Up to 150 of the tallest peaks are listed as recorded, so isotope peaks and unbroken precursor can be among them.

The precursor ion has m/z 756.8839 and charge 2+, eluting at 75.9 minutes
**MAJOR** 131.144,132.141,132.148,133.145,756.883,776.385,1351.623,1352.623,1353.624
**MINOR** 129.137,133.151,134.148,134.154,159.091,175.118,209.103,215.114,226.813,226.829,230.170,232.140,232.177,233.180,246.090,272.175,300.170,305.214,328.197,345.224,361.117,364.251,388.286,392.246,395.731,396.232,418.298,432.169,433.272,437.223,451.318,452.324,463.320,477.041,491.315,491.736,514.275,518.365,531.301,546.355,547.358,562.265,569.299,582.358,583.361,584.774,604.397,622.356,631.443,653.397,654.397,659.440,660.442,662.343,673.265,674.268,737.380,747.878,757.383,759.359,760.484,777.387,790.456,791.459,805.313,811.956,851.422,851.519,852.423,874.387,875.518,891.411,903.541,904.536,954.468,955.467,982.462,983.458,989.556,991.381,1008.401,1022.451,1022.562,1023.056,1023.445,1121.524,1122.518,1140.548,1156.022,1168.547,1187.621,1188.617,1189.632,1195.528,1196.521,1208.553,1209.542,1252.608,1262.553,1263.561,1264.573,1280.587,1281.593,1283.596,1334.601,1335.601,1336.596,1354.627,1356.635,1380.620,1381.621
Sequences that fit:
* [TMTpro]-SVMDNMWLGR	very strong
Precursor error: -1.1 ppm
Bonds covered: 9 of 9
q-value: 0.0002
Neutral mass: 1511.753 Da
Order not fixed by the main ion series: none
Peak annotations:
129.137: reporter ion
131.144: reporter ion
132.141: reporter ion
132.148: reporter ion
133.145: reporter ion
133.151: reporter ion
134.148: reporter ion
134.154: reporter ion
159.091: imm. W
175.118: y1
215.114: y2-NH3
232.140: y2
305.214: intact tag
328.197: y3-NH3
345.224: y3
361.117: internal MDN
364.251: a1
392.246: b1
432.169: internal NMW
463.320: a2
491.315: b2
514.275: y4-NH3
531.301: y4
622.356: b3
662.343: y5
737.380: b4
747.878: precursor-H2O^2
756.883: precursor^2
757.383: precursor^2 13C
759.359: y6-NH3
776.385: y6
777.387: y6 13C
851.422: b5
852.423: b5 13C
874.387: y7-NH3
891.411: y7
954.468: a6
955.467: a6 13C
982.462: b6
983.458: b6 13C
1022.451: y8
1121.524: y9
1122.518: y9 13C
1140.548: a7
1168.547: b7
Another precursor seems to contribute: [TMTpro]-QLLTDNM[Oxidation]DILHAMK[TMTpro], charge 3, m/z 756.42; its peaks: y1 451.318, b2 546.355, y2 582.358, y3 653.397, b3 659.440, b4 760.484, y4 790.456, b5 875.518, y5 903.541, b6 989.556

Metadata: Enzyme: trypsin. What were the spectra measured on? Orbitrap Fusion Lumos.